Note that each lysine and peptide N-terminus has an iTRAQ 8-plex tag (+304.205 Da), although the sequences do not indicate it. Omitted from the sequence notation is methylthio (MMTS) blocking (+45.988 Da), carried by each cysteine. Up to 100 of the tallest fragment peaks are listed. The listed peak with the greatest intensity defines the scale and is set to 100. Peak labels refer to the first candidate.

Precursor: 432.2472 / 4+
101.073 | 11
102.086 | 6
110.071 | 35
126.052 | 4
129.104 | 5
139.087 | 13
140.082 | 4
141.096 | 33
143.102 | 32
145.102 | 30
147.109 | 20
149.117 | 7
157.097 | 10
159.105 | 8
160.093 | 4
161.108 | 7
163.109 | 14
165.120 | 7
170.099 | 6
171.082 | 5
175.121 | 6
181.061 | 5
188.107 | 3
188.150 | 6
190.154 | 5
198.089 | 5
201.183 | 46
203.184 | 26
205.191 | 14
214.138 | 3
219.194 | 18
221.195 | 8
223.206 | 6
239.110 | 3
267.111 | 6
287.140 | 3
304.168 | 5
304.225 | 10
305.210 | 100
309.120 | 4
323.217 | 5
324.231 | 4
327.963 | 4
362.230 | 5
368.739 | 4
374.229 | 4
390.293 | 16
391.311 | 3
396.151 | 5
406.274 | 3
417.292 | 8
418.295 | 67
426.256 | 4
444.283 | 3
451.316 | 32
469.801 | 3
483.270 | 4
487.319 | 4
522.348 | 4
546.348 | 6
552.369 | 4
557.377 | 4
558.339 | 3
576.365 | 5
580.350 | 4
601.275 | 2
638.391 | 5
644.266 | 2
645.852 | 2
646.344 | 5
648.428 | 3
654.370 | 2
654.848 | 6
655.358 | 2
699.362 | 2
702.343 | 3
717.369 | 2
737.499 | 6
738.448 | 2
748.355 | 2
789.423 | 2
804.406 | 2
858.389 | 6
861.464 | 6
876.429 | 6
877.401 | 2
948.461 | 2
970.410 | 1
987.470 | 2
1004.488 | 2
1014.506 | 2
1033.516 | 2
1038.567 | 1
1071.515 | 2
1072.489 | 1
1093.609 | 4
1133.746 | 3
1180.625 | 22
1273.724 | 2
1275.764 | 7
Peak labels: 451.316 y1 +K | 580.350 y2 +E | 368.739 y3^2+ +R | 426.256 y4^2+ +D | 483.270 y5^2+ +N | 1093.609 y6 +Q | 1180.625 y7 +S | 654.848 y8^2+ +Q | 418.295 b1 +I | 546.348 b2 +Q | 646.344 y8-NH3^2+ | 101.073 imm(Q)
Proposed sequence: IQSQNDREK
Match probability: 0.99
Not ruled out: nothing close
Mods: only the fixed ones
Formula: C58[13C]14H124N22[15N]2O24
Calculated mass: 1724.9631 Da
Error: -2.0 ppm
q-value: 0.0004
Protein's organism: Homo sapiens
Neutral mass: 1724.960 Da

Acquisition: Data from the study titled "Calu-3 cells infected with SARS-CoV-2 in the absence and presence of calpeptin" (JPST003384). The sample material stems from Homo sapiens. Sample conditions: strain: Calu-3; material: cells. Protease: trypsin. Which instrument? TripleTOF 5600.